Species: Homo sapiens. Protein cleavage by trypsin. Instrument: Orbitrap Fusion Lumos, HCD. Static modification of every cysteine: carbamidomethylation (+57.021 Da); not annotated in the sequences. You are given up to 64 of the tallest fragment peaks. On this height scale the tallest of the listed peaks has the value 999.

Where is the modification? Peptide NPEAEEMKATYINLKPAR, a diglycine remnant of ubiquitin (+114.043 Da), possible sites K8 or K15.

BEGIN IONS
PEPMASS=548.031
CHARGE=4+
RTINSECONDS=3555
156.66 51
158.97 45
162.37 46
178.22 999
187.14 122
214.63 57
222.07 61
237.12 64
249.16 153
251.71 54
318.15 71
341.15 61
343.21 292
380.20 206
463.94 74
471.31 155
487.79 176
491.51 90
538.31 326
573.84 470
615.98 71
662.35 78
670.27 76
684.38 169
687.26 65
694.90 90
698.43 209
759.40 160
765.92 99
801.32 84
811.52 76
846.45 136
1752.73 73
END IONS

The modification resides on K8; written in full, NPEAEEMK(gg)ATYINLKPAR. The signal assigned to y8++ at 487.79, y9++ at 538.31 and y10++ at 573.84 is compatible with K8 and not with K15.

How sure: confident
Annotated peaks: b3+ (341.15); y3+ (343.21); y4+ (471.31); y8++ (487.79); y9++ (538.31); y10++ (573.84); b6+ (670.27); y11++ (694.90); y6+ (698.43); b7+ (801.32); y7+ (811.52)